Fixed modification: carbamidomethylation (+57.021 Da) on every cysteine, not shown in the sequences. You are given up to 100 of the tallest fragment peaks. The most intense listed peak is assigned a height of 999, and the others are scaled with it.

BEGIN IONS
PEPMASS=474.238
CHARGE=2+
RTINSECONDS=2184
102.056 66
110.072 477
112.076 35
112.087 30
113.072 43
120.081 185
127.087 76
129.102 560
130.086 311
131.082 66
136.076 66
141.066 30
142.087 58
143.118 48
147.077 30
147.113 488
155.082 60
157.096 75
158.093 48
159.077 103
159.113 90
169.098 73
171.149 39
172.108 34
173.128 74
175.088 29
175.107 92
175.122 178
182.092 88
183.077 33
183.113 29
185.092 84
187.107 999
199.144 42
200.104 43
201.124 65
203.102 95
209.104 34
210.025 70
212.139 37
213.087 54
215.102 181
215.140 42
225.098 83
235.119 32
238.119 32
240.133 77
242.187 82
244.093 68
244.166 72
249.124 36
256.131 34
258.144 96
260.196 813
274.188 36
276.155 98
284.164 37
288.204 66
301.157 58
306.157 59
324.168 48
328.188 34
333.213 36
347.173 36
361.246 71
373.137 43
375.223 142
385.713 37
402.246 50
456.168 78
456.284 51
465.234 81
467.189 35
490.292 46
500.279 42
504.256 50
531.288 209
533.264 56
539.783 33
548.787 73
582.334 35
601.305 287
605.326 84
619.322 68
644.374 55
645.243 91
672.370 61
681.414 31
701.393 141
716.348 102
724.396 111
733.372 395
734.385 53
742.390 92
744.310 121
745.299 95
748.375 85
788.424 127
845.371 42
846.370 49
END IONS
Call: DVNEETIK
Confidence in the match: high
Chemical formula: C39H66N10O17; Calculated monoisotopic mass: 946.4607 Da; Share of listed intensity explained: 40%; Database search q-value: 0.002; Species: Mus musculus; Precursor neutral mass: 946.461 Da
Identified fragments:
m/z 102.06: E immonium
m/z 129.10: y1-18
m/z 130.09: y1-17
m/z 147.11: y1
m/z 187.11: a2
m/z 215.10: b2
m/z 242.19: y2-18
m/z 260.20: y2
m/z 361.25: y3
m/z 373.14: internal NEE
m/z 465.23: precursor-18^2
m/z 490.29: y4
m/z 716.35: y6-17
m/z 733.37: y6

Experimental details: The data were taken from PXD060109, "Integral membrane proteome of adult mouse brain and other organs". The biological material was derived from Mus musculus. Proteins were subjected to digestion with trypsin.